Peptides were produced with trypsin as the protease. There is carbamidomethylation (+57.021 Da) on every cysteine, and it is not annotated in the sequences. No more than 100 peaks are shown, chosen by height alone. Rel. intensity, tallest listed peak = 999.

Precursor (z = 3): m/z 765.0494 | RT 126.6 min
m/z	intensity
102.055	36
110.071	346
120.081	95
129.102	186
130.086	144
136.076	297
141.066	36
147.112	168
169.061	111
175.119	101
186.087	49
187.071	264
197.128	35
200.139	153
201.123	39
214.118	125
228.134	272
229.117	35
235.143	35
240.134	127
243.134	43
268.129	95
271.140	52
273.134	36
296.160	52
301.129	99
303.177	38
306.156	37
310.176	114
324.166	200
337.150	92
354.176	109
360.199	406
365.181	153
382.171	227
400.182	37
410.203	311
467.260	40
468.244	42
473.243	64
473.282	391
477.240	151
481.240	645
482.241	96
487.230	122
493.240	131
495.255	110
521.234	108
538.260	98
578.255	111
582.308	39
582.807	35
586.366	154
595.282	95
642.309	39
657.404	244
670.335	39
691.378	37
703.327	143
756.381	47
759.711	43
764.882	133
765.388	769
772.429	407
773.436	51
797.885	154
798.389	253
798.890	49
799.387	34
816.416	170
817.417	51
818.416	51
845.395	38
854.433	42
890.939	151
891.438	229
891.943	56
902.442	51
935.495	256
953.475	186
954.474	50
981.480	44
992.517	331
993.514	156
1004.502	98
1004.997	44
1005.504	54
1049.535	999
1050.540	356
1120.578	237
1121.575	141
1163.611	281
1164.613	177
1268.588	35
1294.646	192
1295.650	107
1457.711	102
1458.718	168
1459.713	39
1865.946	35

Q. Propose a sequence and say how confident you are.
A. EGVNISVHYMPLHLTEYYK
Assignment confidence: secure, 99%

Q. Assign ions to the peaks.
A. a1+ 102.055, H immonium 110.071, y1-H2O+ 129.102, y1-NH3+ 130.086, Y immonium 136.076, y1+ 147.112, b2-H2O+ 169.061, b2+ 187.071, internal-NI-CO 200.139, internal-IS 201.123, internal-VN 214.118, internal-NI 228.134, b3-H2O+ 268.129, internal-GVN 271.140, internal-HY-CO 273.134, internal-HY 301.129, internal-SVH-H2O 306.156, y2+ 310.176, internal-SVH 324.166, b4-H2O+ 382.171, b4+ 400.182, b8-NH3++ 410.203, y3+ 473.243, y7++ 477.240, internal-HLTE 481.240, internal-HLTE isotope 482.241, internal-SVHY 487.230, b5-H2O+ 495.255, y9++ 582.308, y9++ isotope 582.807, internal-PLHLTE 691.378, y5+ 703.327, y12++ 797.885, y12++ isotope 798.389, y12++ 2nd isotope 798.890, y12++ 3rd isotope 799.387, y6+ 816.416, y6+ isotope 817.417, b8-H2O+ 818.416, y14++ 890.939, y14++ isotope 891.438, y14++ 2nd isotope 891.943, b16-NH3++ 902.442, y7+ 953.475, y7+ isotope 954.474, b9-H2O+ 981.480, y16++ 1004.502, y16++ isotope 1004.997, y16++ 2nd isotope 1005.504, y8-NH3+ 1049.535, y8-NH3+ isotope 1050.540, y9+ 1163.611, y9+ isotope 1164.613, y10+ 1294.646, y10+ isotope 1295.650, y11+ 1457.711, y11+ isotope 1458.718, y11+ 2nd isotope 1459.713

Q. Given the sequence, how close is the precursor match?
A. The calculated value is m/z 765.0489, and the resulting error is +0.6 ppm.

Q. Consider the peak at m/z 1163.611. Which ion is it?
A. m/z 1163.611 is identified as y9+, representing the last 9 residues (PLHLTEYYK), charge 1+.

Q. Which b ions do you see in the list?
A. b2 and b4.

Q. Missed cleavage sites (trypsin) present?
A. No.